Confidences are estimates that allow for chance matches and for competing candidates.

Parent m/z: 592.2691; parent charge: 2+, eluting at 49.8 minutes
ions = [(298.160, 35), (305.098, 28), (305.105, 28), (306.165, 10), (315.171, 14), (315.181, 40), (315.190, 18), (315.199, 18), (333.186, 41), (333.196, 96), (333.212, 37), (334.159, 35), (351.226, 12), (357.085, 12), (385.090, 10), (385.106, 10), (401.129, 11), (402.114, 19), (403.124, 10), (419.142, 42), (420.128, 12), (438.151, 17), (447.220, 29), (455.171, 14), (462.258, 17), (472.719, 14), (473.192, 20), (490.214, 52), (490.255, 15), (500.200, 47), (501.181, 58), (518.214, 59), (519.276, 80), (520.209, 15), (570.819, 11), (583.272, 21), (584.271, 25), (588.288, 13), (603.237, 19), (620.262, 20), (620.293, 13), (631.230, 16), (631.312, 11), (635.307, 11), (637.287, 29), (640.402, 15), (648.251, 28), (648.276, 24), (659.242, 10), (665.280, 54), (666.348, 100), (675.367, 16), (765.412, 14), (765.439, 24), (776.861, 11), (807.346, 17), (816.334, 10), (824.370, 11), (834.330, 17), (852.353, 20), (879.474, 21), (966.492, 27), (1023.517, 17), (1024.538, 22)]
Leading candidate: C[Carbamidomethyl]GSNVFWKW
Conf.: 99%
Close rivals: none in contention
Elemental formula: C56H74N14O13S
Theoretical neutral mass: 1182.5280 Da
Share of listed intensity explained: 50%
Cleavages seen: 7 of 8
Protein match: Photosystem I reaction center subunit N, chloroplastic (PSAN, P49107)
Position in protein: 163-171
Protein's organism: Arabidopsis thaliana
Fragment annotation:
305.098 → b3
333.196 → y2
401.129 → b4-H2O
402.114 → b4-NH3
419.142 → b4
462.258 → internal FWK
490.214 → a5
500.200 → b5-H2O
501.181 → b5-NH3
518.214 → b5
519.276 → y3
583.272 → prec-H2O++
637.287 → a6
648.251 → b6-NH3
665.280 → b6
666.348 → y4
765.412 → y5
834.330 → b7-NH3
966.492 → y7
1023.517 → y8

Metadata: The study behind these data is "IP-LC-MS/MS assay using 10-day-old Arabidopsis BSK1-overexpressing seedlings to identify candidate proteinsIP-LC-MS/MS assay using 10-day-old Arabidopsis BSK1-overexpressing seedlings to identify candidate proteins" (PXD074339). In terms of species, the sample is from Arabidopsis thaliana. Sample conditions: material: seedlings; time: 10 days; extract: anti-GFP immunoprecipitation. Protease used: trypsin. Spectra from timsTOF Pro, fragmentation method CID.